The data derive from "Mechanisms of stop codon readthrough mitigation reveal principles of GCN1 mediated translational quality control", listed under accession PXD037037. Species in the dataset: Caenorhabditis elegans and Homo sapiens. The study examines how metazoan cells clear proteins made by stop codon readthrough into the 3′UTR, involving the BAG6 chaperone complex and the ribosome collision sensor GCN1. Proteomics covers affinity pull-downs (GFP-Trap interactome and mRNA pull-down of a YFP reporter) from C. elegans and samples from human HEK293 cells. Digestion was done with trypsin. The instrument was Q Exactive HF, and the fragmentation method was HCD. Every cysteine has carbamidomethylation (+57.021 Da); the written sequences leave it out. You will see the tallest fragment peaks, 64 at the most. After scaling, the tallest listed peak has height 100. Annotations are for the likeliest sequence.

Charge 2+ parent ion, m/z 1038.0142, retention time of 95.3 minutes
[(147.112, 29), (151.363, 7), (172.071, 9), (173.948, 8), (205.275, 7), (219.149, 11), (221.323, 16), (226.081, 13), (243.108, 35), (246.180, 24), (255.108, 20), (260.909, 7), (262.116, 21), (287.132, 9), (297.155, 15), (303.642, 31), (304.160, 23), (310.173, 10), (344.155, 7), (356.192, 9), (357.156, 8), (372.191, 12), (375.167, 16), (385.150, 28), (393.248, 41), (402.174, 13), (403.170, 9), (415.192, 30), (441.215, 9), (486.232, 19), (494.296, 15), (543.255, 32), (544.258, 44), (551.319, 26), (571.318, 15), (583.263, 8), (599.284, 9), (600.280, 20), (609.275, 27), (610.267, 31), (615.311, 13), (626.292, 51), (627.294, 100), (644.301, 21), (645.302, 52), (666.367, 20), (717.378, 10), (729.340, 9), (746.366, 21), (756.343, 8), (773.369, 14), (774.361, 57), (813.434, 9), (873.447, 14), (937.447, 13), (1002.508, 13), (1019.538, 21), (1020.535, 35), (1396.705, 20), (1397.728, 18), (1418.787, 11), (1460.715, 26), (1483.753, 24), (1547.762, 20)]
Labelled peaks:
y1	147.112
y2	310.173
y5	717.378
y7	937.447
y12	1460.715
y13	1547.762
y17^2	1002.508
b3	287.132
b4	415.192
b6	615.311
y7-CH4SO	873.447
y13-CH4SO	1483.753
Peptide matches:
1. ATNQISPAQVQGYFM(ox)LYK, probability 0.90
Modifications: oxidation on M15
Theoretical neutral mass: 2074.0194 Da
Precursor mass error: -2.7 ppm
Explained intensity: 16%
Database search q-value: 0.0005
Protein: Mitochondrial chaperone BCS1 (BCS1L, Q9Y276)
Protein positions: 387-404
Taxon: Homo sapiens
Precursor neutral mass: 2074.014 Da
Residues whose order the peaks leave open: T2-N3, P7-Q11, G12-Y13, F14-L16